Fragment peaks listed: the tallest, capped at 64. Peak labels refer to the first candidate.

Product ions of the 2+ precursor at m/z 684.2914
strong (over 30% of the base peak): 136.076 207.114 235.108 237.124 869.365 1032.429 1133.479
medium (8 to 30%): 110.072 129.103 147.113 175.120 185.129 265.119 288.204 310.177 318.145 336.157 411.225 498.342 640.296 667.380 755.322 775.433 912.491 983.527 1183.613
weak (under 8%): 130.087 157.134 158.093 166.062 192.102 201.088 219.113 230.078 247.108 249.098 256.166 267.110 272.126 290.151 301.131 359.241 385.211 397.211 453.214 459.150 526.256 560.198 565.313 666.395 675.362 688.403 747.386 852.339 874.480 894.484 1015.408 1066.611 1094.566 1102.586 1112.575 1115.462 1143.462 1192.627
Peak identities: {"147.113": "y1", "310.177": "y2", "411.225": "y3", "526.256": "y4", "640.296": "y5", "755.322": "y6", "869.365": "y7", "1032.429": "y8", "1133.479": "y9", "235.108": "b2", "336.157": "b3", "129.103": "y1-H2O", "130.087": "y1-NH3", "852.339": "y7-NH3", "1015.408": "y8-NH3", "1115.462": "y9-H2O", "318.145": "b3-H2O", "207.114": "a2", "230.078": "ND internal", "237.124": "YT-CO internal", "247.108": "YT-H2O internal", "265.119": "YT internal", "459.150": "NDND internal", "136.076": "Imm-Y"}
Candidates:
1. AYTYNDNDTYK	very strong, 99%
Modified residues: none
Chemical formula: C60H82N14O23
Calculated mass: 1366.5677 Da
Intensity explained: 66%
Backbone bonds with an ion: 9 of 10
Protein match: Uncharacterized protein (SRIMR7_24655, A0ABY3Z782)
Location: 67-77
Taxon: Streptomyces rimosus
Precursor neutral mass: 1366.568 Da
Stretches of unproven order: A1-Y2

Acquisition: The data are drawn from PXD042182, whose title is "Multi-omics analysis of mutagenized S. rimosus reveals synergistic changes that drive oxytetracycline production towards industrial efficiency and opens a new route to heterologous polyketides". Sample species: Streptomyces rimosus subsp. rimosus. The sample: material: cells. Proteolysis: trypsin. Note that the instrument was Q Exactive HF. Peaks come from MaxQuant's processed lists, in which most multiply charged fragments are given as 1+.